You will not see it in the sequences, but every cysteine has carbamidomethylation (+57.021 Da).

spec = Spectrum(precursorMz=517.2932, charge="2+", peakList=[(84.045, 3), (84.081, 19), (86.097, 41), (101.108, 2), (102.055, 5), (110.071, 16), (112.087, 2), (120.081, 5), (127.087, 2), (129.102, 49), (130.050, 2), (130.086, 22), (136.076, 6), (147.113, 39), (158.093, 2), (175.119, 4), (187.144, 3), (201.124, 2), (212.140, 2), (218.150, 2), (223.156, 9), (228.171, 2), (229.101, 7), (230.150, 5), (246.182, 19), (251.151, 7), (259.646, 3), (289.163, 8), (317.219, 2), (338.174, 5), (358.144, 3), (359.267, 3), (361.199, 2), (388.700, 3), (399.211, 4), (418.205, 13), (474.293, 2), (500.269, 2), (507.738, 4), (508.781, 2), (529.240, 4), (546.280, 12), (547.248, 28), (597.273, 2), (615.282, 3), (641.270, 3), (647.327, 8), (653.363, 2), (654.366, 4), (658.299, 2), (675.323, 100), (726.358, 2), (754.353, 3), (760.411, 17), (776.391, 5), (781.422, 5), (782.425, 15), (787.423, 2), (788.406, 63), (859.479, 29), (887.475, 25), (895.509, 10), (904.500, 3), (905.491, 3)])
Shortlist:
  KINGM[Oxidation]N[Deamidated]IVK	likely, 75%
  KIN[Deamidated]GM[Oxidation]NIVK	long shot, 15%
The doubt is over which residue is modified.
Interpreted peaks, assuming the first:
147.11 y1
246.18 y2
359.27 y3
474.29 y4
905.49 y8
675.32 b6
338.17 b6++
788.41 b7
887.48 b8
129.10 y1-H2O
130.09 y1-NH3
228.17 y2-H2O
658.30 b6-NH3
101.11 a1
647.33 a6
760.41 a7
859.48 a8
508.78 p-NH3++
84.08 imm. K-NH3
86.10 imm. L/I

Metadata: Organism of origin: Borreliella burgdorferi. Conditions of this sample: run type: fraction series; strain: B31-5A4; extract: total proteome, high pH reversed-phase fractionation; fraction: fraction 1.